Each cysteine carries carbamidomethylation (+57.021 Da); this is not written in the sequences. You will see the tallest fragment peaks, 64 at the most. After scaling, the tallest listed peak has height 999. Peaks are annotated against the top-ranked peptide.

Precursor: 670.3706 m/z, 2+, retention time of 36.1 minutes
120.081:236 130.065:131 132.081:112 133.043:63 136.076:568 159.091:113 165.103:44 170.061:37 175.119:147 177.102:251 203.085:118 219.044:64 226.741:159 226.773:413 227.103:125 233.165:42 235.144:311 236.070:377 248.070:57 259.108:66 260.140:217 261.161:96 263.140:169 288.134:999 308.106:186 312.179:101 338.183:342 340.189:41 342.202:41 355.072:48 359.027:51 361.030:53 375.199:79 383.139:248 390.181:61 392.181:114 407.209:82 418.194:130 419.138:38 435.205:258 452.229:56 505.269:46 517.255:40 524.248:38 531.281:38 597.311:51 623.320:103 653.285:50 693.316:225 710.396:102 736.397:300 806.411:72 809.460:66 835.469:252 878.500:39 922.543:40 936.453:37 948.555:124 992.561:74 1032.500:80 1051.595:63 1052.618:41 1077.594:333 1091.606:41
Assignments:
175.119 → y1
338.183 → y2
524.248 → y4
623.320 → y5
736.397 → y6
835.469 → y7
948.555 → y8
1077.594 → y9
263.140 → b2
392.181 → b3
505.269 → b4
435.205 → y3-H2O
235.144 → a2
342.202 → int VEL
136.076 → Y immonium
Peptide: YVELVIVADYR (strong, 90%)
Formula: C63H98N14O18
Calculated monoisotopic mass: 1338.7184 Da
Precursor mass error: +6.2 ppm
Intensity explained: 35%
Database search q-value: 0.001
Neutral mass: 1338.727 Da
Order not shown by the fragments: Y1-V2, A8-D9

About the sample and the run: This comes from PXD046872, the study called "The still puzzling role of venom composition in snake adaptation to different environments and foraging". The sample: material: venom (pooled per species); extract: in-solution tryptic digest (FASP); setting: wild-caught, Amazon rainforest. For digestion, trypsin was used. The spectra were recorded on Orbitrap Exploris 480.